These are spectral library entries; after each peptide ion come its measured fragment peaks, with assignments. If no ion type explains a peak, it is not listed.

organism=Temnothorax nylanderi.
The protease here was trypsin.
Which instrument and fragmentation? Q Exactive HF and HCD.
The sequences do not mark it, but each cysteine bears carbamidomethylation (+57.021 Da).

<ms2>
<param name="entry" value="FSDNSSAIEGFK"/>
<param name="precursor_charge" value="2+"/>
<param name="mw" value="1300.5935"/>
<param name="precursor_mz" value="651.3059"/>
<mz>147.113 202.083 203.066 207.113 235.109 277.155 294.184 322.140 332.124 351.203 462.235 480.247 593.333 664.373 751.403 838.438 952.477 1049.485 1050.484 1067.511 1136.512 1137.521 1154.535</mz>
<intensity>406 143 158 999 379 213 102 103 111 505 180 618 386 392 475 520 295 114 145 546 136 163 518</intensity>
<ion>"y1" "NS internal" "SD internal" "a2" "b2" "y2-NH3" "y2" "a3" "b3-H2O" "y3" "y4-H2O" "y4" "y5" "y6" "y7" "y8" "y9" "y10-H2O" "y10-NH3" "y10" "y11-H2O" "y11-NH3" "y11"</ion>
</ms2>
Conf.: 99%

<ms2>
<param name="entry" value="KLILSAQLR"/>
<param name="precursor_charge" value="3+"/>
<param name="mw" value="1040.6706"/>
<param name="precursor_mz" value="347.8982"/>
<mz>158.094 175.118 288.203 337.261 355.272 399.236 416.266 468.355 487.301 574.333</mz>
<intensity>251 866 999 327 709 593 935 352 635 680</intensity>
<ion>"y1-NH3" "y1" "y2" "b3-H2O" "b3" "y3-NH3" "y3" "b4" "y4" "y5"</ion>
</ms2>
Conf.: 99%

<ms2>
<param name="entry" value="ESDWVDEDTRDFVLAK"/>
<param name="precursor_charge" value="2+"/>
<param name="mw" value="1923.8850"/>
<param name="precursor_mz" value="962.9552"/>
<mz>159.092 199.071 200.139 218.150 302.113 314.099 331.235 332.110 490.191 518.188 577.370 617.259 797.394 949.549 954.452 1193.630 1308.647 1348.545 1407.711 1495.607 1576.655 1594.691 1707.740 1778.787</mz>
<intensity>572 139 272 999 174 343 531 475 380 126 166 171 267 365 222 261 806 326 359 213 186 492 278 265</intensity>
<ion>"imm. W" "b2-H2O" "y2-H2O" "y2" "DW internal" "b3-H2O" "y3" "b3" "a4" "b4" "y5" "b5" "y13 2+" "y8" "p-NH3 2+" "y10" "y11" "b11" "y12" "b12" "b13-H2O" "b13" "b14" "b15"</ion>
</ms2>
Conf.: 99%

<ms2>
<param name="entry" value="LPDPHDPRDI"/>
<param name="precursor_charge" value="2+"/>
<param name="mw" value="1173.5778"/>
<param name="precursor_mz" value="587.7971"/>
<mz>183.150 211.145 308.164 326.171 350.146 376.690 425.214 500.284 531.260 562.228 579.279 615.311 675.313 752.376 849.428 964.451</mz>
<intensity>70 55 62 166 218 140 410 999 83 83 169 49 173 71 235 62</intensity>
<ion>"a2" "b2" "y5 2+" "b3" "DPH internal" "y6 2+" "y7 2+" "y4" "y9 2+" "PDPHD internal" "p-NH3 2+" "y5" "b6" "y6" "y7" "y8"</ion>
</ms2>
Conf.: 99%